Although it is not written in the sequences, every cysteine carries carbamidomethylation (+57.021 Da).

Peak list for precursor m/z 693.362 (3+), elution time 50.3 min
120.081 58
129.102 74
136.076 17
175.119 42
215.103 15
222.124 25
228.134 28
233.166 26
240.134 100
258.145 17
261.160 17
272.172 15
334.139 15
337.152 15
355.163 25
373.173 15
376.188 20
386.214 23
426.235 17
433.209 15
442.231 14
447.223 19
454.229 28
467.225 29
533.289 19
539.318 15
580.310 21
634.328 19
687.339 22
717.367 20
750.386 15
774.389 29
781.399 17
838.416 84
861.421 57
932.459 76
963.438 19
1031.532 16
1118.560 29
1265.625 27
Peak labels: y1+ 175.119 | y3+ 467.225 | y4+ 580.310 | y5+ 717.367 | y6+ 774.389 | y7+ 861.421 | y8+ 932.459 | y9+ 1031.532 | y10+ 1118.560 | y11+ 1265.625 | b2+ 258.145 | b3+ 373.173 | b2-H2O+ 240.134 | b3-H2O+ 355.163 | b4-H2O+ 454.229 | int DV 215.103 | int LN 228.134 | int IF-CO 233.166 | int IF 261.160 | int DVLN 442.231 | F immonium 120.081 | Y immonium 136.076
Call: EKDVLNIFSVASGHLYER via the M+1 peak, probability 0.85
Mods: none
Theoretical neutral mass: 2076.0640 Da
Matched intensity: 61%
Measured neutral mass: 2077.064 Da (M+1 peak)

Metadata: Species of origin: Homo sapiens. The peptides come from proteins digested with trypsin. Fragmentation = HCD.